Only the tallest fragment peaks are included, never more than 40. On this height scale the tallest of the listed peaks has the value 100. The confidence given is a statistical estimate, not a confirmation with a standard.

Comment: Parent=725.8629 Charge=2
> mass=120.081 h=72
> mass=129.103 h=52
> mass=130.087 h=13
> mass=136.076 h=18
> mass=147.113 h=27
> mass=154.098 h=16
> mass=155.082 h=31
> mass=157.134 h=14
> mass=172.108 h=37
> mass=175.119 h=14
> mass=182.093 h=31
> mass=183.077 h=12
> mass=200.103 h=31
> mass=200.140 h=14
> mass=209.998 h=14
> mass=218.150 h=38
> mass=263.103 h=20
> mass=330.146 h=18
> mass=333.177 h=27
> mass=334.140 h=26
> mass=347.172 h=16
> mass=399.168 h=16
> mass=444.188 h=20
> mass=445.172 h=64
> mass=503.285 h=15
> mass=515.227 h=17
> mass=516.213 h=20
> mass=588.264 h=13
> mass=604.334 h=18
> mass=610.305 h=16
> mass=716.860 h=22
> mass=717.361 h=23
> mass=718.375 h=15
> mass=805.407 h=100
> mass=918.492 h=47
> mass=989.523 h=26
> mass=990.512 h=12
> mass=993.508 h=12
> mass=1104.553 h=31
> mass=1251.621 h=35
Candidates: {"QAFDAISNTGIDAK": "99%"}
Mods: none; Monoisotopic mass: 1449.7100 Da; Error: +0.9 ppm; Matched intensity: 83%; Cleavages seen: 11 of 13; Organism: Clostridioides difficile; Precursor neutral mass: 1449.711 Da; Residues the ladder does not order: Q1-A2, G10-I11
Marked peaks:
> mass=120.081 h=72 label=immonium F
> mass=129.103 h=52 label=y1-H2O+
> mass=130.087 h=13 label=y1-NH3+
> mass=136.076 h=18 label=none
> mass=147.113 h=27 label=y1+
> mass=154.098 h=16 label=none
> mass=155.082 h=31 label=none
> mass=157.134 h=14 label=none
> mass=172.108 h=37 label=a2+
> mass=175.119 h=14 label=none
> mass=182.093 h=31 label=b2-H2O+
> mass=183.077 h=12 label=b2-NH3+
> mass=200.103 h=31 label=b2+
> mass=200.140 h=14 label=y2-H2O+
> mass=209.998 h=14 label=none
> mass=218.150 h=38 label=y2+
> mass=263.103 h=20 label=FD internal
> mass=330.146 h=18 label=b3-NH3+
> mass=333.177 h=27 label=y3+
> mass=334.140 h=26 label=AFD internal
> mass=347.172 h=16 label=b3+
> mass=399.168 h=16 label=none
> mass=444.188 h=20 label=b4-H2O+
> mass=445.172 h=64 label=b4-NH3+
> mass=503.285 h=15 label=y5+
> mass=515.227 h=17 label=b5-H2O+
> mass=516.213 h=20 label=b5-NH3+
> mass=588.264 h=13 label=none
> mass=604.334 h=18 label=y6+
> mass=610.305 h=16 label=none
> mass=716.860 h=22 label=precursor-H2O++
> mass=717.361 h=23 label=precursor-NH3++
> mass=718.375 h=15 label=y7+
> mass=805.407 h=100 label=y8+
> mass=918.492 h=47 label=y9+
> mass=989.523 h=26 label=y10+
> mass=990.512 h=12 label=none
> mass=993.508 h=12 label=none
> mass=1104.553 h=31 label=y11+
> mass=1251.621 h=35 label=y12+

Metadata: Taxonomy: Clostridioides difficile 630. Recorded for this sample: strain: 630; material: spores; extract: total spore proteins, urea 8 M. Protease: trypsin. Fragmentation by HCD; spectra measured on Q Exactive HF.